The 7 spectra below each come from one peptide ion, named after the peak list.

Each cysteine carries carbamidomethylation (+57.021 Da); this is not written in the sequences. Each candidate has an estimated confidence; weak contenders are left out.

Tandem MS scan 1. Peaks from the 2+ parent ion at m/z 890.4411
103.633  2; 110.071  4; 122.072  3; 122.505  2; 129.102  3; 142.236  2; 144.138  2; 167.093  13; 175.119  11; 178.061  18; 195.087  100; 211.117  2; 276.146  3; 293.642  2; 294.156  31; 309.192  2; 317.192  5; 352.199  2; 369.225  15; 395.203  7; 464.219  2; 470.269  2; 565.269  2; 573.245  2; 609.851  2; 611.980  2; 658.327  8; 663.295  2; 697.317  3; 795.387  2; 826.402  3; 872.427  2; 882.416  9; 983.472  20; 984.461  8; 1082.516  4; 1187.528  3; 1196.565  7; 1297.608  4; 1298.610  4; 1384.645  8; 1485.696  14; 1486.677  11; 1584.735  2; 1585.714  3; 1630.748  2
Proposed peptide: GHVTSTNVTSHGMTPPR at M+1
Est. probability: 0.99
Other contenders: -
Modifications: none
Protein match: Methionine synthase (NCU10020, Q7S0I6)
Protein's organism: Neurospora crassa
Order not fixed by the main ion series: G1-H2, G12-M13
Fragment assignments:
- 110.07: H immonium
- 167.09: a2
- 175.12: y1
- 195.09: b2
- 276.15: b3-H2O
- 294.16: b3
- 352.20: y3-NH3
- 369.23: y3
- 395.20: b4
- 464.22: b5-H2O
- 470.27: y4
- 565.27: b6-H2O
- 658.33: y6
- 697.32: b7
- 795.39: y7
- 882.42: y8
- 983.47: y9
- 984.46: b10
- 1082.52: y10
- 1196.57: y11
- 1297.61: y12
- 1298.61: y12 isotope
- 1384.65: y13
- 1485.70: y14
- 1584.74: y15

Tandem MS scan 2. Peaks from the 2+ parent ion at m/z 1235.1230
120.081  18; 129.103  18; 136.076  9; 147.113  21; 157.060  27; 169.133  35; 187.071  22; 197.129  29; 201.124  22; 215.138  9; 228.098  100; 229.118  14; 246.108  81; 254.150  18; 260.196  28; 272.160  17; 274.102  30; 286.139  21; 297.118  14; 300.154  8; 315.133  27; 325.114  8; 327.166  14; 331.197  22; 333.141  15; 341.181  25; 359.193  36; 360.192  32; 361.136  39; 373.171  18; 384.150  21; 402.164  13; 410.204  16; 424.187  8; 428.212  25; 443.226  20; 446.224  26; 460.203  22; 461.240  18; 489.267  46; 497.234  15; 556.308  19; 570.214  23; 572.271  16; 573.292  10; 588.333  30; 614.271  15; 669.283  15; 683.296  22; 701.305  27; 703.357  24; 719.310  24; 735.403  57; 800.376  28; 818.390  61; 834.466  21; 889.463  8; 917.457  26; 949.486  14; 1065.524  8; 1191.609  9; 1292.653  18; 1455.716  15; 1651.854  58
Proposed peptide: SSALSSGEVPVYTLEDVFVNDIK
Est. probability: 0.99
Other contenders: -
Modifications: none
Protein match: 5-hydroxyisourate hydrolase (NCU01428, V5ILW6)
Protein's organism: Neurospora crassa
Order not fixed by the main ion series: S1-A3, S6-E8, P10-V11, L14-E15, N20-D21
Fragment assignments:
- 120.08: F immonium
- 129.10: y1-H2O
- 136.08: Y immonium
- 147.11: y1
- 157.06: b2-H2O
- 169.13: internal VP-CO
- 187.07: internal GE
- 197.13: internal VP
- 201.12: internal LS
- 215.14: internal TL
- 228.10: b3-H2O
- 229.12: internal EV
- 246.11: b3
- 254.15: internal SAL-H2O
- 260.20: y2
- 272.16: internal SAL
- 274.10: internal SGE
- 286.14: internal GEV
- 331.20: a4
- 341.18: b4-H2O
- 359.19: b4
- 360.19: internal PVY
- 361.14: internal SSGE
- 373.17: internal SGEV
- 428.21: b5-H2O
- 446.22: b5
- 461.24: internal PVYT
- 489.27: y4
- 572.27: b7-H2O
- 588.33: y5
- 701.31: b8-H2O
- 719.31: b8
- 735.40: y6
- 800.38: b9-H2O
- 818.39: b9
- 834.47: y7
- 949.49: y8
- 1191.61: y10
- 1292.65: y11
- 1455.72: y12
- 1651.85: y14

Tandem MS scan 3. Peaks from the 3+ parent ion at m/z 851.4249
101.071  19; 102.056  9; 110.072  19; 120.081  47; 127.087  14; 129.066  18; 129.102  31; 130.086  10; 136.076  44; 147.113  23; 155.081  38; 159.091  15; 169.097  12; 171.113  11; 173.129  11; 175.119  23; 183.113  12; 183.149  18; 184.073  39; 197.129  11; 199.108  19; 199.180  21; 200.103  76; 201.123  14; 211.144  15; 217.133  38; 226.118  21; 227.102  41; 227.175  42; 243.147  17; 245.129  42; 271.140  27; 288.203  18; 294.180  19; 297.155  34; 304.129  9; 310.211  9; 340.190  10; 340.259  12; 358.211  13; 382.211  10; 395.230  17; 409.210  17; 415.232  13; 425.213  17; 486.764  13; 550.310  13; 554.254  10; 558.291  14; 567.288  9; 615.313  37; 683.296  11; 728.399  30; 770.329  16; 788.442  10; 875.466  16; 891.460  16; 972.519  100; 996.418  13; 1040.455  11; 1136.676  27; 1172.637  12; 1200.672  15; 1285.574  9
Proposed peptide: GAAAPAQQEESPELSLPFIGYTFK at M+1
Est. probability: 0.90
Other contenders: GAAAPAQQ(+0.98)EESPELSLPFIGYTFK (0.05)
Modifications: none
Protein match: Serine/threonine-protein kinase cot-1 (cot-1, P38679)
Protein's organism: Neurospora crassa
Order not fixed by the main ion series: G1-A2, P5-Q7, Q8-S11, P12-L14, S15-L16
Fragment assignments for the leading candidate:
- 101.07: a2
- 102.06: E immonium
- 120.08: F immonium
- 129.07: b2
- 129.10: y1-H2O
- 130.09: y1-NH3
- 136.08: Y immonium
- 147.11: y1
- 200.10: b3
- 243.15: a4
- 271.14: b4
- 294.18: y2
- 297.16: internal PAQ
- 358.21: internal LPF
- 395.23: y3
- 415.23: internal PFIG
- 425.21: internal PAQQ
- 486.76: y8 2+
- 554.25: internal PAQQE
- 558.29: y4
- 567.29: b7
- 615.31: y5
- 683.30: internal PAQQEE
- 728.40: y6
- 875.47: y7
- 972.52: y8
- 1040.46: b11
- 1172.64: y10

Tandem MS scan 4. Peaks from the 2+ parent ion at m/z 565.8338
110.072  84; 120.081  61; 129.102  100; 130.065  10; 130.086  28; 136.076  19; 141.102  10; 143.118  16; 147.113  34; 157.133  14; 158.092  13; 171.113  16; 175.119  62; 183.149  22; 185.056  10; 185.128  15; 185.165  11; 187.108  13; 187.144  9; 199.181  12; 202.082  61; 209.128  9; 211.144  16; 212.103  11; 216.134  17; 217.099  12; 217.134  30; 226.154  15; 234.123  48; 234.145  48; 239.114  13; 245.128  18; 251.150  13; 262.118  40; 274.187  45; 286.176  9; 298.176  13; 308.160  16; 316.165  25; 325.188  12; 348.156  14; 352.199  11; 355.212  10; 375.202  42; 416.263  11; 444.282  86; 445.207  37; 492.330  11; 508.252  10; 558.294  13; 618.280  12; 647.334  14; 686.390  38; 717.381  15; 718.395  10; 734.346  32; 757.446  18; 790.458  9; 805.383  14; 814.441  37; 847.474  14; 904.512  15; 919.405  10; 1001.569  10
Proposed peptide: KPFAEIPLSK at M+1
Est. probability: 0.99
Other contenders: -
Modifications: none
Protein match: Fatty acid synthase subunit alpha (cel-1, V5IMT9)
Protein's organism: Neurospora crassa
Order not fixed by the main ion series: A4-I6, P7-L8
Fragment assignments:
- 120.08: F immonium
- 129.10: y1-H2O
- 130.09: y1-NH3
- 147.11: y1
- 209.13: b2-NH3
- 216.13: y2-H2O
- 226.15: b2
- 234.15: y2
- 298.18: internal PLS
- 316.17: internal PFA
- 348.16: internal FAE
- 355.21: b3-H2O
- 444.28: y4
- 445.21: internal PFAE
- 558.29: internal PFAEI
- 686.39: b6
- 757.45: y7
- 904.51: y8
- 1001.57: y9

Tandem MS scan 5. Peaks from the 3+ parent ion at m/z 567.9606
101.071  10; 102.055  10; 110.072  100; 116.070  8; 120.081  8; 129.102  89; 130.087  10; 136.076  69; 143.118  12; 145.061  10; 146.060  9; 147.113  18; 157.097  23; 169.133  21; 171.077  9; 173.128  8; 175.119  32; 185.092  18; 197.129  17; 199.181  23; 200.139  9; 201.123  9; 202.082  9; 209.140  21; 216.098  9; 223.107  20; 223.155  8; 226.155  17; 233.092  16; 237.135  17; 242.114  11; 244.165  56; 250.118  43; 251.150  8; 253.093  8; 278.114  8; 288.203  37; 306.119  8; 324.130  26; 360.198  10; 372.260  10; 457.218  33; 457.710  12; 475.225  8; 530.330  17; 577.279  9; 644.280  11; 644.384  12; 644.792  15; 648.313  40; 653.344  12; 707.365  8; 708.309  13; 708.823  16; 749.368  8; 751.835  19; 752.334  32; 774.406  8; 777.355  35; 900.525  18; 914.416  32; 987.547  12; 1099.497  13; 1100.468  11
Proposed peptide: NYADHITELNSAKPK at M+1
Est. probability: 0.95
Other contenders: -
Modifications: none
Protein match: 2-keto-4-pentenoate hydratase (NCU03283, V5IR23)
Protein's organism: Neurospora crassa
Order not fixed by the main ion series: N1-Y2, A3-I6, T7-N10, S11-A12
Fragment assignments:
- 102.06: E immonium
- 110.07: H immonium
- 129.10: y1-H2O
- 130.09: y1-NH3
- 136.08: Y immonium
- 147.11: y1
- 226.16: y2-H2O
- 244.17: y2
- 250.12: a2
- 278.11: b2
- 324.13: internal ADH
- 372.26: y3
- 530.33: y5
- 987.55: y9

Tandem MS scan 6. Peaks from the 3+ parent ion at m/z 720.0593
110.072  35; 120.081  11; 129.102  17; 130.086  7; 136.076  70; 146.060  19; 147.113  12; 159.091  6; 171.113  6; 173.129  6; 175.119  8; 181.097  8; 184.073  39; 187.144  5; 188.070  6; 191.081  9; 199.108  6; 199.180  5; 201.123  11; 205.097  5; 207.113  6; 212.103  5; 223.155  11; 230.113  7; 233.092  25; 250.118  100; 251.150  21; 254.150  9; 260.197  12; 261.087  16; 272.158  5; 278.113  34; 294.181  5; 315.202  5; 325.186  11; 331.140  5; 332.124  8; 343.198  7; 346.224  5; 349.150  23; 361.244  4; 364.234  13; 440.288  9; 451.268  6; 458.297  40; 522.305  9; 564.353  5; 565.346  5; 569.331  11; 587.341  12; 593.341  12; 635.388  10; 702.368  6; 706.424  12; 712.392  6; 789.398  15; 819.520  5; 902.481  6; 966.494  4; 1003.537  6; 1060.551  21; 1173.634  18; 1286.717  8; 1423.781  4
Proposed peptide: NYAASIIHLLGTLSDEPTLK at M+2
Est. probability: 0.99
Other contenders: -
Modifications: none
Protein match: Ribosome assembly protein Noc2 (NCU02066, Q7SEZ7)
Protein's organism: Neurospora crassa
Order not fixed by the main ion series: N1-Y2, A4-I7
Fragment assignments:
- 110.07: H immonium
- 129.10: y1-H2O
- 130.09: y1-NH3
- 136.08: Y immonium
- 147.11: y1
- 171.11: internal LG
- 173.13: internal SI-CO
- 181.10: internal PT-H2O
- 199.11: internal PT
- 201.12: internal SI
- 212.10: internal AAS-H2O
- 223.16: internal IH-CO
- 230.11: internal AAS
- 250.12: a2
- 251.15: internal IH
- 254.15: internal ASI-H2O
- 260.20: y2
- 261.09: b2-NH3
- 272.16: internal ASI
- 278.11: b2
- 331.14: b3-H2O
- 332.12: b3-NH3
- 343.20: internal AASI
- 349.15: b3
- 361.24: y3
- 364.23: internal IIH
- 440.29: y4-H2O
- 451.27: internal SIIH
- 458.30: y4
- 569.33: y5-H2O
- 587.34: y5
- 702.37: y6
- 712.39: y13 2+
- 789.40: y7
- 902.48: y8
- 1003.54: y9
- 1060.55: y10
- 1173.63: y11
- 1286.72: y12
- 1423.78: y13

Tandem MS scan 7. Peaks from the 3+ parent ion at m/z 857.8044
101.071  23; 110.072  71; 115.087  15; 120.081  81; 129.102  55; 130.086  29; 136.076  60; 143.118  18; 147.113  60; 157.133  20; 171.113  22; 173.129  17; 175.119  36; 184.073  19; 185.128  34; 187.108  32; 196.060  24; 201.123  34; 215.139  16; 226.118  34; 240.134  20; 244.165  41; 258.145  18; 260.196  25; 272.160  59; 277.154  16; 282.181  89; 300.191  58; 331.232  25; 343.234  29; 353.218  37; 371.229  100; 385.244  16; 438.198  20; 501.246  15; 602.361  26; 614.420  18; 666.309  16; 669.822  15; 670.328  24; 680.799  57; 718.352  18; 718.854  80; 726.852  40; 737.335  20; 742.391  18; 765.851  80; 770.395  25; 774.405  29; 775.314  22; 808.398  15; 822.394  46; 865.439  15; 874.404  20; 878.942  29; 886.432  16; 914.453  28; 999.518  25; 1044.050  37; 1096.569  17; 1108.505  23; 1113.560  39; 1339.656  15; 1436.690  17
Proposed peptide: VSIAIPPHNDVDVYAHDIGLIAIK at M+1
Est. probability: 0.90
Other contenders: -
Modifications: none
Protein match: Sulfite reductase [NADPH] subunit beta (cys-4, Q7S8U6)
Protein's organism: Neurospora crassa
Order not fixed by the main ion series: V1-S2, P6-I18, G19-I21
Fragment assignments:
- 110.07: H immonium
- 129.10: y1-H2O
- 130.09: y1-NH3
- 136.08: Y immonium
- 147.11: y1
- 187.11: b2
- 260.20: y2
- 272.16: internal SIA
- 282.18: b3-H2O
- 300.19: b3
- 331.23: y3
- 343.23: a4
- 353.22: b4-H2O
- 371.23: b4
- 385.24: internal SIAI
- 614.42: y6
- 1044.05: y19 2+

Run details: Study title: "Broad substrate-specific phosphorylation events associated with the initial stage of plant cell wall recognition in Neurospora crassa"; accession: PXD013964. The sample analysed here came from Neurospora crassa. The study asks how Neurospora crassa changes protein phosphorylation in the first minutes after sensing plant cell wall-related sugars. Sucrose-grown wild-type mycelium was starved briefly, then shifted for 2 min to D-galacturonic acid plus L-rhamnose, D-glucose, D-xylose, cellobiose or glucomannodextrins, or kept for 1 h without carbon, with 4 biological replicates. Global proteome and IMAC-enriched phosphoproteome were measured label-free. The enzyme used for digestion was trypsin. Acquisition was done on Q Exactive.